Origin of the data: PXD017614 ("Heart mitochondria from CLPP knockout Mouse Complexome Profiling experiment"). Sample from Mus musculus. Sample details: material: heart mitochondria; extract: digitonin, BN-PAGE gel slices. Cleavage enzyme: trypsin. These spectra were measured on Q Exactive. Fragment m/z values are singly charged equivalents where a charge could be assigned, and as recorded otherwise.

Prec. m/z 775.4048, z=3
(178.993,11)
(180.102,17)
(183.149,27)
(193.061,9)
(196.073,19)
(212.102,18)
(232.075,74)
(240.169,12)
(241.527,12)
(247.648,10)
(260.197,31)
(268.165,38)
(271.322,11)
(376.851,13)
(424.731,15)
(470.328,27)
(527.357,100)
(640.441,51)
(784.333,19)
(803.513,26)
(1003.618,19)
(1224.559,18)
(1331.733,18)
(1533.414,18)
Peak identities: 260.20 (y_2) | 470.33 (y_4) | 527.36 (y_5) | 640.44 (y_6) | 803.51 (y_7) | 1003.62 (y_9) | 232.08 (b_2) | 268.17 (int. LGP)
Peptide call: AC[+57.0215]ASTGVIM[+15.9949]SVNNSLYLGPILK (confidence 90%)
Modifications: carbamidomethylation on C2 and oxidation on M9; Calculated mass: 2323.1916 Da; Matched intensity: 60%; Cleavages seen: 7 of 21; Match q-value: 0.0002; Taxon: Mus musculus; Precursor neutral mass: 2323.193 Da; Order taken from the database: A1-C2, A3-N13, S14-L15, P19-I20, L21-K22